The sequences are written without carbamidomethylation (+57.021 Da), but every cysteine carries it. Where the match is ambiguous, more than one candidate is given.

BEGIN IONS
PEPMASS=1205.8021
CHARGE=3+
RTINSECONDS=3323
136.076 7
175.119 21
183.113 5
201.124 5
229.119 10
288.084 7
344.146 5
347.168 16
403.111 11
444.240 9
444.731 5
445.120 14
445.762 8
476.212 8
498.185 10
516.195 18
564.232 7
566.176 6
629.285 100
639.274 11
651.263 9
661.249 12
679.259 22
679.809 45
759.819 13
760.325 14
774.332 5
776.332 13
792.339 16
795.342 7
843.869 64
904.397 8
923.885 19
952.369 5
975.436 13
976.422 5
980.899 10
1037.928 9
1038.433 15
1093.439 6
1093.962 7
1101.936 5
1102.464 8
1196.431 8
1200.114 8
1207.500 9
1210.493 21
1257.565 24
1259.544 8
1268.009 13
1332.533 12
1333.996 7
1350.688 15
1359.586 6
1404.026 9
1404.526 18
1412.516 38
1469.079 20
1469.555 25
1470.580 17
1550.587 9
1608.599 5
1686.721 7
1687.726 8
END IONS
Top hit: LDDGDYLCEDGCQNNCPACTPGQAQHYEGDR (near certain)
PTMs: only the fixed ones
Molecular formula: C143H211N45O58S4
Mass error: +0.5 ppm
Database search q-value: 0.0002
Protein match: IgGFc-binding protein (FCGBP, Q9Y6R7)
Organism: Homo sapiens
Residues whose order the peaks leave open: L1-D2, G4-D5, G11-Q13, P21-Q23, G29-D30
Peak labels: y11 2+ (629.285) | y15 2+ (843.869) | y12 2+ (679.809) | y11 (1257.565) | b6 (679.259) | y21 2+ (1210.493) | y1 (175.119) | y25 2+ (1469.079) | y16 2+ (923.885) | b5 (516.195) | y24-NH3 2+ iso1 (1404.526) | y3 (347.168) | b7 (792.339) | y18 2+ iso1 (1038.433) | y13 2+ iso1 (760.325) | y13 2+ (759.819) | y8 (975.436) | y22 2+ (1268.009) | y6 (776.332) | y23 2+ (1332.533) | b6-H2O (661.249) | DDGD internal (403.111) | y5 (639.274) | y17 2+ (980.899) | b5-H2O (498.185) | b2 (229.119) | y24-NH3 2+ (1404.026) | y18 2+ (1037.928) | a6 (651.263) | y15 iso1 (1687.726) | y7 (904.397) | b10 (1196.431) | y4 (476.212) | parent-NH3 3+ (1200.114) | imm(Y) (136.076) | DDG internal (288.084) | y15 (1686.721) | y14 2+ (795.342) | y19-NH3 2+ (1093.439) | b8 (952.369) | b7-H2O (774.332) | a2 (201.124) | b3 (344.146)

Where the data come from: The biological material was derived from Homo sapiens. Recorded for this sample: material: tracheal aspirate; clinical group: intubated premature infant with lung injury. Proteolysis: trypsin. Data were collected with HCD fragmentation on Q Exactive.